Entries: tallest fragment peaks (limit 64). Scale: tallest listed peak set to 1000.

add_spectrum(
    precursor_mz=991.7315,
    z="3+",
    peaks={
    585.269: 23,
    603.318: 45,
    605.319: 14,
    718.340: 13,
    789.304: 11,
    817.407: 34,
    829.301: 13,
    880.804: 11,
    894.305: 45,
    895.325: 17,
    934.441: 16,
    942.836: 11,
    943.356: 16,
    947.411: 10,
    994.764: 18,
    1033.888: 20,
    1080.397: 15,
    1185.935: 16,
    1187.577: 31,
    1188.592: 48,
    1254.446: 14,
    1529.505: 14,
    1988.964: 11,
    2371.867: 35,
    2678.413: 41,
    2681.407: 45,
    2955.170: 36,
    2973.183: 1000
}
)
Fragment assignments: 603.318: y(5), 718.340: y(6), 817.407: y(7), 1187.577: y(10), 1254.446: b(10), 1529.505: b(12), 1185.935: b(19)++, 2973.183: parent
ID: C[+57.0215]TC[+57.0215]HEGGHWEC[+57.0215]DQEPC[+57.0215]LVDPDMIK (0.90)
Modifications: carbamidomethylation on C1, carbamidomethylation on C3, carbamidomethylation on C11 and carbamidomethylation on C16
Elemental formula: C121H181N35O43S5
Error: +2.4 ppm
Backbone bonds with an ion: 6 of 23
Source protein: Tubulointerstitial nephritis antigen-like (Tinagl1, Q99JR5)
Location: 124-147
Taxon: Mus musculus

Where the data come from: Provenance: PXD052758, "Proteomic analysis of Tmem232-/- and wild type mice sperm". Source organism: Mus musculus. Sample details: material: sperm from caudal epididymis; time: 8 weeks old; multiplexed genotypes: Tmem232 knockout and wild type. Protease used: trypsin. Acquired on timsTOF Pro. Peaks come from MaxQuant's processed lists, in which most multiply charged fragments are given as 1+.